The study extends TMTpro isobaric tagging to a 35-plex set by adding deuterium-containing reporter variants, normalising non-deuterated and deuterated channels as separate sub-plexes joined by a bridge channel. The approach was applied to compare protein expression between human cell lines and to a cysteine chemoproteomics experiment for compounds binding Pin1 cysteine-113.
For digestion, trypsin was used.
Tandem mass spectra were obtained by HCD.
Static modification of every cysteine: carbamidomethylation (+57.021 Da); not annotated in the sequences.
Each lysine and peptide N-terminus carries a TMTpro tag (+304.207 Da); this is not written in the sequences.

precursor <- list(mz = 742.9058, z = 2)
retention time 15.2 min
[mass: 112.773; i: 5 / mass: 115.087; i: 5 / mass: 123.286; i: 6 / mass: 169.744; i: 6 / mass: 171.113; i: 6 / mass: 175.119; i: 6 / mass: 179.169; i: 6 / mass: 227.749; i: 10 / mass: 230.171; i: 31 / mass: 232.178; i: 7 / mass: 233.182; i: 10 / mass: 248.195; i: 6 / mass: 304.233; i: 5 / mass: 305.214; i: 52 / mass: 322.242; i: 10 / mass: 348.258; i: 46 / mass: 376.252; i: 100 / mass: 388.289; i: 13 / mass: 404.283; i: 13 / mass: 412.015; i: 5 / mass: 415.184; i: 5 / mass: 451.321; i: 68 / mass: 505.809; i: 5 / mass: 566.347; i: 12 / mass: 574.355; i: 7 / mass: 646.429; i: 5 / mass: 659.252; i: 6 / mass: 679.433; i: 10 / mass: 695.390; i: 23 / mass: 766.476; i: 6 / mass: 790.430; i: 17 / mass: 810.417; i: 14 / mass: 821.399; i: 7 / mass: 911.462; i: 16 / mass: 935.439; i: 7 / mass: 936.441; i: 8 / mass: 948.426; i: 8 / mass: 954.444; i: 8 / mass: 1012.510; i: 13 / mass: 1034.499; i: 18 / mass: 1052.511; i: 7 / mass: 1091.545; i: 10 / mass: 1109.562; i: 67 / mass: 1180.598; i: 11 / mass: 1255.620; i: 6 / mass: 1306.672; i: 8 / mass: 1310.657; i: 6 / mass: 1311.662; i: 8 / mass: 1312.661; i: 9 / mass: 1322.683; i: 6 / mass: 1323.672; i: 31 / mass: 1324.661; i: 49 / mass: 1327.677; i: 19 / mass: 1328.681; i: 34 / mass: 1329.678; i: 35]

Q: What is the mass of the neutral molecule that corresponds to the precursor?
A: First m/z − 1.00728, then × 2: 1483.797 Da.

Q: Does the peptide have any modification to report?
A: None.

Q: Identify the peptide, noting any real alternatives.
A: APTTDEDK (confidence 99%)

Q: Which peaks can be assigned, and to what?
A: intact tag at 305.214, a_1 at 348.258, b_1 at 376.252, internal PTTD at 415.184, y_1 at 451.321, y_2 at 566.347, b_3 at 574.355, internal PTTDED at 659.252, y_3 at 695.390, b_5 at 790.430, y_4 at 810.417, y_5 at 911.462, y_6 at 1012.510, b_7 at 1034.499, y_7-18 at 1091.545, y_7 at 1109.562

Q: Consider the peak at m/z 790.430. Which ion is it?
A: The peak at m/z 790.430 is assigned to b_5, which represents the first 5 residues (APTTD), charge 1+.